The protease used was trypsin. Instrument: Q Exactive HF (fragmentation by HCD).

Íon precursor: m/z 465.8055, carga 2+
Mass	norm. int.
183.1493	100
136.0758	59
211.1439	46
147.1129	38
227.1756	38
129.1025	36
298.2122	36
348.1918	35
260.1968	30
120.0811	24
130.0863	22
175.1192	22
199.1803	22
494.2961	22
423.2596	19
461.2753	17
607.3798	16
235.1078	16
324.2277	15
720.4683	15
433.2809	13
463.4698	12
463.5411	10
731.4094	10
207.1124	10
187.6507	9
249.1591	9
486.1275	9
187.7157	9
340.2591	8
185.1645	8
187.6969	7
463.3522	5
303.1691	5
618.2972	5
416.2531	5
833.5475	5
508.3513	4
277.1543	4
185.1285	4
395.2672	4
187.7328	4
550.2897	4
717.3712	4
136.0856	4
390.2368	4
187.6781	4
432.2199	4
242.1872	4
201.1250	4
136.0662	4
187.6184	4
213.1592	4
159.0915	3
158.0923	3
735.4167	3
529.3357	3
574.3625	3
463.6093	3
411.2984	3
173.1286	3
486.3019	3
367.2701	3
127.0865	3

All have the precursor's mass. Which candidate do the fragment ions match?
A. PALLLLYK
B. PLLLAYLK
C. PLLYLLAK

B - PLLLAYLK. b and y ions that find a matching peak: 5 for A, 10 for B and 6 for C.

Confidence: 99%
Fragment annotation:
y1-H2O: 129.1025
y1-NH3: 130.0863
immonium Y: 136.0758
y1: 147.1129
a2: 183.1493
int(LA): 185.1285
int(LL-CO): 199.1803
int(AY-CO): 207.1124
b2: 211.1439
int(LL): 227.1756
int(AY): 235.1078
y2-H2O: 242.1872
int(YL-CO): 249.1591
y2: 260.1968
int(YL): 277.1543
int(LLA): 298.2122
b3: 324.2277
int(LLL): 340.2591
int(LAY): 348.1918
int(LLLA): 411.2984
y3: 423.2596
int(LLAY): 461.2753
y4: 494.2961
b5: 508.3513
y5: 607.3798
y6: 720.4683
y7: 833.5475